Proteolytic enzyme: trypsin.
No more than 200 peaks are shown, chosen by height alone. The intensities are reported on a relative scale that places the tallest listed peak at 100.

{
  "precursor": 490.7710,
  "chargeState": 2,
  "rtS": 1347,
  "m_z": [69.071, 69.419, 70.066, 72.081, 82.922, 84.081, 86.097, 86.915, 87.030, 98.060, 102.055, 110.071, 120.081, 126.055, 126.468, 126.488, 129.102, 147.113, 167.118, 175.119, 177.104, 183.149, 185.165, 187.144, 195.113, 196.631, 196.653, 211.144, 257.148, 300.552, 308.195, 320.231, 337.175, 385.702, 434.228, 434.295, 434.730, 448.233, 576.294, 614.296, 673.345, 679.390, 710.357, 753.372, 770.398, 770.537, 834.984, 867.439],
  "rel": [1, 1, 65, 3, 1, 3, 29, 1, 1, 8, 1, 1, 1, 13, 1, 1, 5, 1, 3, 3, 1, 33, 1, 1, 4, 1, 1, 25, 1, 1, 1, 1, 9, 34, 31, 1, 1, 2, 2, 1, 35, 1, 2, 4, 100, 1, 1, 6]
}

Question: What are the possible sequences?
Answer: IPPPQC(+57.02)LR
Conf.: confident

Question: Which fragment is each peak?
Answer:
- y6, 770.398
- imm(P), 70.066
- y5, 673.345
- y6 2+, 385.702
- a2, 183.149
- y7 2+, 434.228
- imm(L/I), 86.097
- b2, 211.144
- y5 2+, 337.175
- int PP, 195.113
- y6-NH3, 753.372
- y1, 175.119
- int PP-CO, 167.118
- y4, 576.294
- y3, 448.233
- y7 2+ isotope, 434.730
- b3, 308.195

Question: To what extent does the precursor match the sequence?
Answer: Taking 490.7709 as the calculated m/z, the error equals +0.1 ppm.

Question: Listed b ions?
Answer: b2 and b3.